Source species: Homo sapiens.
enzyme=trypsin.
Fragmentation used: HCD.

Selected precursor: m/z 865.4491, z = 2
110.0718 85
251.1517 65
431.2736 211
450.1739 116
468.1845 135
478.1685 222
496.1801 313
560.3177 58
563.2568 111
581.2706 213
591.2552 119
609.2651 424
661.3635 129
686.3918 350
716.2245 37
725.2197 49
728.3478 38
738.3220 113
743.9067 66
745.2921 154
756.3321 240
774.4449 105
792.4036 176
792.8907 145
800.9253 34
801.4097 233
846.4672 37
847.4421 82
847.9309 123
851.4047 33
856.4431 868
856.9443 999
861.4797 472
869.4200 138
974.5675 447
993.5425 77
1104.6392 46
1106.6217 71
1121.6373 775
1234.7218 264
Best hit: ENDHLFLSLTEQRK
Estimated confidence: secure, 99%
Alternatives: none found
Modified residues: none; Explained intensity: 84%; Bonds covered: 12 of 13; Order not fixed by the main ion series: Q12-R13
Peak annotations:
| m/z | ion |
|---|---|
| 110.0718 | imm H |
| 251.1517 | HL internal |
| 431.2736 | y3 |
| 468.1845 | a4 |
| 478.1685 | b4-H2O |
| 496.1801 | b4 |
| 560.3177 | y4 |
| 581.2706 | a5 |
| 591.2552 | b5-H2O |
| 609.2651 | b5 |
| 661.3635 | y5 |
| 686.3918 | y11++ |
| 738.3220 | b6-H2O |
| 743.9067 | y12++ |
| 756.3321 | b6 |
| 774.4449 | y6 |
| 792.4036 | b13++ |
| 800.9253 | y13++ |
| 851.4047 | b7-H2O |
| 856.4431 | parent-H2O++ |
| 856.9443 | parent-NH3++ |
| 861.4797 | y7 |
| 869.4200 | b7 |
| 974.5675 | y8 |
| 1121.6373 | y9 |
| 1234.7218 | y10 |